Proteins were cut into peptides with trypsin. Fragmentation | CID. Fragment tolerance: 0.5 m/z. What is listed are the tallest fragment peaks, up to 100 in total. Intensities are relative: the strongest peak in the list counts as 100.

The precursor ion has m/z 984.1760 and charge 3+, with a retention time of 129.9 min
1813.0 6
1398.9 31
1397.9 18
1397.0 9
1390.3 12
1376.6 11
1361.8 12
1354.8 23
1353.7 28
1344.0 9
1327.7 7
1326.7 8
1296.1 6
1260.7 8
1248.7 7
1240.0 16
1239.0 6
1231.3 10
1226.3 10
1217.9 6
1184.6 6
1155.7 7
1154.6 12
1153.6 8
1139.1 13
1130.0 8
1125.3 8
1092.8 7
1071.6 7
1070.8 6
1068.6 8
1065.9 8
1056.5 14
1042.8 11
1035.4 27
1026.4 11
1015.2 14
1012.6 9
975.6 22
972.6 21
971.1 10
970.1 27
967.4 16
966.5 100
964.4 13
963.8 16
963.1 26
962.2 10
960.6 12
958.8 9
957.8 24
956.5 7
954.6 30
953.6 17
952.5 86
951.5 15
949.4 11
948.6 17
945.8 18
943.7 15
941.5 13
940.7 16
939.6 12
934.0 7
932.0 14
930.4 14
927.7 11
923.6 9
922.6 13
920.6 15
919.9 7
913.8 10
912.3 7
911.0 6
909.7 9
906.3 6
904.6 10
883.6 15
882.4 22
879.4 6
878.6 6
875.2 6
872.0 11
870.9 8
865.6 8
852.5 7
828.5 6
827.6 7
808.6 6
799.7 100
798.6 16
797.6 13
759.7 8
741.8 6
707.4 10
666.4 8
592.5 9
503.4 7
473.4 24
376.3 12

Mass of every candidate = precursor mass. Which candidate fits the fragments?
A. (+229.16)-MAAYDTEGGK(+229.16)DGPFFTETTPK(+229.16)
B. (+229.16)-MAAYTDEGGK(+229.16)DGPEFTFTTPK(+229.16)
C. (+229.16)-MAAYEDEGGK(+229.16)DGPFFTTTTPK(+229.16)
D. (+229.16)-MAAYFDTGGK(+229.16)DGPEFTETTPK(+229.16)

Choice B, (+229.16)-MAAYTDEGGK(+229.16)DGPEFTFTTPK(+229.16). Matched b and y ion counts: 18 for A, 22 for B, 11 for C and 9 for D.

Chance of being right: 99%
Ion assignments:
376.3 → y1
473.4 → y2
503.4 → b3
666.4 → b4
741.8 → b10^2
799.7 → b11^2
882.4 → b6
913.8 → y12^2
932.0 → b14-H2O^2
1035.4 → y15^2
1068.6 → b8
1070.8 → y7
1092.8 → y16^2
1139.1 → b17^2
1240.0 → b19^2
1353.7 → y10
1354.8 → y10 M+1